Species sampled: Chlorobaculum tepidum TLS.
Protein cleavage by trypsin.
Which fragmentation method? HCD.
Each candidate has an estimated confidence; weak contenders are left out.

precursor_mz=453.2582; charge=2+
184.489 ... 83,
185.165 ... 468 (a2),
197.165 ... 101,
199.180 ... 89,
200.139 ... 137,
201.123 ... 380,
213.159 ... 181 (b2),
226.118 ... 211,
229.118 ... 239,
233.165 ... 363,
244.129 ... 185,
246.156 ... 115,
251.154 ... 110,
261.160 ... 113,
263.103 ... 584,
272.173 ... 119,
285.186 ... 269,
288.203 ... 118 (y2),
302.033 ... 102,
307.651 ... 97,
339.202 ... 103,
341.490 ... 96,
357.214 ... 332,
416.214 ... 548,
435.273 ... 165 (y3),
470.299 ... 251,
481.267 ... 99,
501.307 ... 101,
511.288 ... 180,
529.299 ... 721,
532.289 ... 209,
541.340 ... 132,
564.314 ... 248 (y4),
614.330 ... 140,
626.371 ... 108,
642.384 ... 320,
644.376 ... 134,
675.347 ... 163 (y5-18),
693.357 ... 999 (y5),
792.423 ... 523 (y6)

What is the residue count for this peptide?
7 residues long.

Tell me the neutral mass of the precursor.
Subtract 1.00728 from the m/z and multiply the result by 2: 904.502 Da.

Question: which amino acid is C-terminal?
Arginine (R).

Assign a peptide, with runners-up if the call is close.
IVEEFIR
Confidence in the match: 99%

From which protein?
Type III restriction enzyme, res subunit (CT1730, Q8KBQ4), residues 740 to 746.

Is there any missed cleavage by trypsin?
No, none.

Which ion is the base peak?
What appears at m/z 693.357 is y5, namely the last 5 residues (EEFIR), charge 1+.

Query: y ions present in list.
y2, y3, y4, y5 and y6.